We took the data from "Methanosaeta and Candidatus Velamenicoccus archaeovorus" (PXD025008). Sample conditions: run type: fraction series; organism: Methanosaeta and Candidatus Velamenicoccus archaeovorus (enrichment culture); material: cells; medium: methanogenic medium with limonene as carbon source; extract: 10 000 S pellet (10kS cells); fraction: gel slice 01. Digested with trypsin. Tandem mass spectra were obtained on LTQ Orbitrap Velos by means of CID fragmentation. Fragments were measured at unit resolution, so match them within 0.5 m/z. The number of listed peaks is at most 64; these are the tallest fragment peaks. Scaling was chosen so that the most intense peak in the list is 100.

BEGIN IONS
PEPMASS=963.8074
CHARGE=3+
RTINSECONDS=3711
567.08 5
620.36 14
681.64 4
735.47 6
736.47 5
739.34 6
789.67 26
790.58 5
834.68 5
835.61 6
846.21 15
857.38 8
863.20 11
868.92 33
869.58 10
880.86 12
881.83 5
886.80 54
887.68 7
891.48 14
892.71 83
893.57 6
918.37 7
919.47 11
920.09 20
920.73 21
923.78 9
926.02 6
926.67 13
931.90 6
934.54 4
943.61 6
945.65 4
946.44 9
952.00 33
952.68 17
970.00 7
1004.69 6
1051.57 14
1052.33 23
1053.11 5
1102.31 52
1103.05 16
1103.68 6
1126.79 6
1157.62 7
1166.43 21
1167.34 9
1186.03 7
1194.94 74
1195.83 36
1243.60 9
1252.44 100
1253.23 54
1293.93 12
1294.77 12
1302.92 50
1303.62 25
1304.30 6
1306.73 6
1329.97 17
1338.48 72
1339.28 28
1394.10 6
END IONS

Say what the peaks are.
620.36 (y6), 735.47 (y7), 891.48 (y9), 1004.69 (y10), 567.08 (y11++), 681.64 (y13++), 789.67 (y15++), 846.21 (y16++), 919.47 (y17++), 970.00 (y18++), 1051.57 (y19++), 1102.31 (y20++), 1166.43 (y21++), 1194.94 (y22++), 1252.44 (y23++), 1302.92 (y24++), 868.92 (y24+++), 1338.48 (y25++), 892.71 (y25+++), 943.61 (b17++)

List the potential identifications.
  LTATDGQTYTFITDNDKIGVDLGTSSR (confidence 0.99)